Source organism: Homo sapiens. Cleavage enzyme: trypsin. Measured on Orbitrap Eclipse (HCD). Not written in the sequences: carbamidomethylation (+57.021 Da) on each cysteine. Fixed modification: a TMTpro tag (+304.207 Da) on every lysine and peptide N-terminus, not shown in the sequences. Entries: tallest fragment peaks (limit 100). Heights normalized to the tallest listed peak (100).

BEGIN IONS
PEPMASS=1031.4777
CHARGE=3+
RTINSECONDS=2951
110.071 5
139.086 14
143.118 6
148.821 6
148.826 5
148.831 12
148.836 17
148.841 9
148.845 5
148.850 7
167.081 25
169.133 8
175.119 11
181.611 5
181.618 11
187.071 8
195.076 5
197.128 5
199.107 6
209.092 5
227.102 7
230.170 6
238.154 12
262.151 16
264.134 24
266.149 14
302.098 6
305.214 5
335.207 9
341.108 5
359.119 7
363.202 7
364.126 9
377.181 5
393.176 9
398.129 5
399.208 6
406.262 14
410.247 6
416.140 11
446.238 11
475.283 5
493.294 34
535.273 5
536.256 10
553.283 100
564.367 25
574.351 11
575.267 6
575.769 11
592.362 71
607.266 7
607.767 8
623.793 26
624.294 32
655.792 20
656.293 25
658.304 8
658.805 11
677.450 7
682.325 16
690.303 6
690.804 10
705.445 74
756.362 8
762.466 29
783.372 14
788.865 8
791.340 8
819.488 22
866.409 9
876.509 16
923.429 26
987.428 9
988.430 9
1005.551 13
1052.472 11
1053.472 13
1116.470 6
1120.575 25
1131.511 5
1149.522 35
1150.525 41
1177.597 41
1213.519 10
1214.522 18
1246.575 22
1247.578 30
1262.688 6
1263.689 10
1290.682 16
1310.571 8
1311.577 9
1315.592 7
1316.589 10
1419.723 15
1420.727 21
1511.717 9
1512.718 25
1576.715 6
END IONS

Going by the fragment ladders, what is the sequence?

The precursor's neutral mass is 3091.411 Da, given m/z 1031.4777 and charge 3+.

With water plus a proton (19.018) as the starting point, the y ladder from the C-terminus reads:
y1 175.119: +156.101 = R
y2 262.151: +87.032 = S
y3 399.208: +137.057 = H
y5 553.283: +154.075 = a gap (could be G + P, in either order)
y6 682.325: +129.042 = E
y7 783.372: +101.047 = T
y9 987.428: +204.056 = a gap (could be G + M(+15.99), in either order)
y10 1116.470: +129.042 = E
y11 1213.519: +97.049 = P
y12 1310.571: +97.052 = P
MH+ minus the last y ion: 1781.85 = an unresolved gap

b ions: N-terminus first, starting mass one proton (1.007):
b1 406.262: +405.255 = T with the terminal +304.21
b2 493.294: +87.032 = S
b3 592.362: +99.068 = V
b4 705.445: +113.083 = L/I
b5 762.466: +57.021 = G
b6 819.488: +57.022 = G
b7 876.509: +57.021 = G
b8 1005.551: +129.042 = E
b9 1120.575: +115.024 = D
b10 1177.597: +57.022 = G
b11 1290.682: +113.085 = L/I
b12 1419.723: +129.041 = E

Across the two ladders, b 1419.723 to the complement of y 1310.571: 363.13 = an unresolved gap

Partial sequence: TSVLGGGEDGLE{363.13}PPE{204.056}TE{154.075}HSR. I and L are not distinguished.

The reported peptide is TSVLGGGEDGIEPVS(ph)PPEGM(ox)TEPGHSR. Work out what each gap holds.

PVS(ph) weighs 363.120, for the gap of 363.13.
GM(ox) weighs 204.057, for the gap of 204.056.
PG weighs 154.074, for the gap of 154.075.
Whole peptide: calculated 3091.413 Da, measured 3091.411.

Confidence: secure, 99%
Peaks accounted for: H immonium = 110.07, internal PV-28 = 169.13, y1 = 175.12, internal GE = 187.07, internal PV = 197.13, internal EP-28 = 199.11, internal EP-18 = 209.09, internal EP = 227.10, y2 = 262.15, internal GED = 302.10, cleaved tag = 305.21, internal GGED = 359.12, internal PVS(ph) = 364.13, y3 = 399.21, b1 = 406.26, b2-18 = 475.28, b2 = 493.29, y5-18 = 535.27, y5-17 = 536.26, y5 = 553.28, a3 = 564.37, b3-18 = 574.35, y11-64^2 = 575.27, b3 = 592.36, y11^2 = 607.27, y11^2+i = 607.77, y12-64^2 = 623.79, y12-64^2+i = 624.29, y12^2 = 655.79, y12^2+i = 656.29, a4 = 677.45, y6 = 682.33, y13-98^2 = 690.30, y13-98^2+i = 690.80, b4 = 705.45, b5 = 762.47, y7 = 783.37, b6 = 819.49, y8-64 = 866.41, b7 = 876.51, y9-64 = 923.43, y9 = 987.43, y9+i = 988.43, b8 = 1005.55, y10-64 = 1052.47, y10-64+i = 1053.47, y10 = 1116.47, b9 = 1120.58, y11-64 = 1149.52, y11-64+i = 1150.53, b10 = 1177.60, y11 = 1213.52, y12-64 = 1246.58, y12-64+i = 1247.58, a11 = 1262.69, b11 = 1290.68, y12 = 1310.57, y12+i = 1311.58, b12 = 1419.72, b12+i = 1420.73